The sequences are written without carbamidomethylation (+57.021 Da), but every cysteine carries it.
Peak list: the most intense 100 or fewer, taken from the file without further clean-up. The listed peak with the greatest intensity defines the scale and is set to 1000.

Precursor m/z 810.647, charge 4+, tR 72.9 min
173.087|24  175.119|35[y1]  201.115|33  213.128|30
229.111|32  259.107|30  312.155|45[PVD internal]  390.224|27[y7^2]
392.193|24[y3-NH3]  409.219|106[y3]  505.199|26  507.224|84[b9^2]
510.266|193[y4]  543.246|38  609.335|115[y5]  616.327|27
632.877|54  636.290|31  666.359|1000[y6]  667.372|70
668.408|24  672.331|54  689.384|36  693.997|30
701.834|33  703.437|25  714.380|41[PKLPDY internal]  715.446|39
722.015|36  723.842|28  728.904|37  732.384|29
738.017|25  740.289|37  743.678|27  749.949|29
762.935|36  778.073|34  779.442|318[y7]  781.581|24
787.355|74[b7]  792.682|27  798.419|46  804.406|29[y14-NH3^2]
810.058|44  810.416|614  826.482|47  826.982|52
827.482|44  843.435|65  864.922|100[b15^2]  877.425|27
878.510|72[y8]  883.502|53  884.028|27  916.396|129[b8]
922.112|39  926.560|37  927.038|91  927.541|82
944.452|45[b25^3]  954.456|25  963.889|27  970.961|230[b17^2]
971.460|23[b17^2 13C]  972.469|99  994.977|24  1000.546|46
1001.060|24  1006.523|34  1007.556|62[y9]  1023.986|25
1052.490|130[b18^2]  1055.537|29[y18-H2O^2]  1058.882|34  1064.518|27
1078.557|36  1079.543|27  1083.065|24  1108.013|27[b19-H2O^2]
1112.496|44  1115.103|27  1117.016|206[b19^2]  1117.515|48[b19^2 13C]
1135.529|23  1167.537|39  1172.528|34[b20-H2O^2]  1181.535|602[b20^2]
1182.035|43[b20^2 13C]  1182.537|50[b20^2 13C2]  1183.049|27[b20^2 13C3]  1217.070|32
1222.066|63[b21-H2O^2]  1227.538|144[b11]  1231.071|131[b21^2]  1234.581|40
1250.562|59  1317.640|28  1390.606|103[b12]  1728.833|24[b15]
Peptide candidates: {"DAEKVEDEPVDYPKLPDYEEVLGVTYAR": 0.99}
Mods: none | Molecular formula: C145H219N33O51 | Monoisotopic mass: 3238.5558 Da | Intensity explained: 59% | Bonds covered: 16 of 27 | From protein: AP2 domain transcription factor AP2XII-1 (AP2XII1, S8EQW3)

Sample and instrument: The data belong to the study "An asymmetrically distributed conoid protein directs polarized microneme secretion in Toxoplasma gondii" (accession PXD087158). Organism(s): Toxoplasma gondii ME49. Biotinylated proteins enriched on streptavidin magnetic beads, separated by SDS-PAGE, in-gel reduced, alkylated and trypsin-digested; peptides analysed by LC-MS/MS on Orbitrap Astral and Orbitrap Eclipse. Experimental condition: extract: streptavidin enrichment of biotinylated proteins, in-gel tryptic digest. Proteins were subjected to digestion with trypsin.